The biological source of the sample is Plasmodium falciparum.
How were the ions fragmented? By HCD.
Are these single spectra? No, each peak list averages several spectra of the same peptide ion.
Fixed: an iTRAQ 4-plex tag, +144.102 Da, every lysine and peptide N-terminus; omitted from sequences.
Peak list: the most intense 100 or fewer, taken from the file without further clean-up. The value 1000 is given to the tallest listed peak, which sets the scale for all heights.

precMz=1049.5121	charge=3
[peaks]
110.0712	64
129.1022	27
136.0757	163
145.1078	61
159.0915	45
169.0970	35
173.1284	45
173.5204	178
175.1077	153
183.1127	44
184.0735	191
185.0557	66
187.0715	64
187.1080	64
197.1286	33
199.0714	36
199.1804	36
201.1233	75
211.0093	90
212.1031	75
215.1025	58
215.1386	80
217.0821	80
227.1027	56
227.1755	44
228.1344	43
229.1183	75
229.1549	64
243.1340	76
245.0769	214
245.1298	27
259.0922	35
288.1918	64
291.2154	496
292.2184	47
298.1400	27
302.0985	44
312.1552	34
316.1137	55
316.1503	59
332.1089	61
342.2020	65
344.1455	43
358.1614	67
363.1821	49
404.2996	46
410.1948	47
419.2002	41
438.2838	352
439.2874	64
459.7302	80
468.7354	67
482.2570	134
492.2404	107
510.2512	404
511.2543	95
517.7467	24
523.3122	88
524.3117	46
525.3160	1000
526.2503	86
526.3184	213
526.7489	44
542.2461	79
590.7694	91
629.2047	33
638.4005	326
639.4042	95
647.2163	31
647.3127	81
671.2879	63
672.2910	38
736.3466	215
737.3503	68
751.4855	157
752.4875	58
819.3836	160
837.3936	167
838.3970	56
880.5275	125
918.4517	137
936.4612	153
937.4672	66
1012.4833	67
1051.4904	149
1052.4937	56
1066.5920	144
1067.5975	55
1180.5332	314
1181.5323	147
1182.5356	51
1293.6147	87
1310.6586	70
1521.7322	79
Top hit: MSFPETVDEILDVSEDEGEELISFK
Estimated probability: 99%
Mods: only the fixed ones; Molecular formula: C133[13C]6H216N28[15N]2O50S; Calculated monoisotopic mass: 3145.5144 Da; Matched intensity: 78%; Bond coverage: 17 of 24; Stretches of unproven order: M1-S2, P4-E5, L11-D12, V13-E15, D16-E17, G18-E19
Marked peaks:
- 291.22: y1
- 438.28: y2
- 525.32: y3
- 638.40: y4
- 751.49: y5
- 880.53: y6
- 1066.59: y8
- 1310.66: y10
- 363.18: b2
- 510.25: b3
- 736.35: b5
- 837.39: b6
- 936.46: b7
- 1051.49: b8
- 1180.53: b9
- 1293.61: b10
- 1521.73: b12
- 492.24: b3-H2O
- 819.38: b6-H2O
- 918.45: b7-H2O
- 482.26: a3
- 169.10: int VS-H2O
- 173.13: int TV-CO
- 183.11: int TV-H2O
- 187.07: int EG
- 187.11: int VS
- 199.07: int SE-H2O
- 199.18: int IL-CO
- 201.12: int TV
- 215.10: int VD
- 215.14: int EI-CO
- 217.08: int SE
- 227.10: int PE
- 227.18: int IL
- 229.12: int LD
- 243.13: int EI
- 245.08: int DE
- 245.13: int FP
- 259.09: int EE
- 298.14: int TVD-H2O
- 302.10: int DEG
- 316.11: int EGE
- 316.15: int TVD
- 332.11: int SED
- 342.20: int ILD
- 344.15: int VDE
- 358.16: int DEI
- 542.25: int PETVD
- 671.29: int PETVDE
- 145.11: whole tag
- 292.22: y1 M+1
- 439.29: y2 M+1
- 511.25: b3 M+1
- 526.32: y3 M+1
- 639.40: y4 M+1
- 672.29: int PETVDE M+1
- 737.35: b5 M+1
- 752.49: y5 M+1
- 838.40: b6 M+1
- 937.47: b7 M+1
- 1052.49: b8 M+1
- 1067.60: y8 M+1
- 1181.53: b9 M+1
- 1182.54: b9 M+2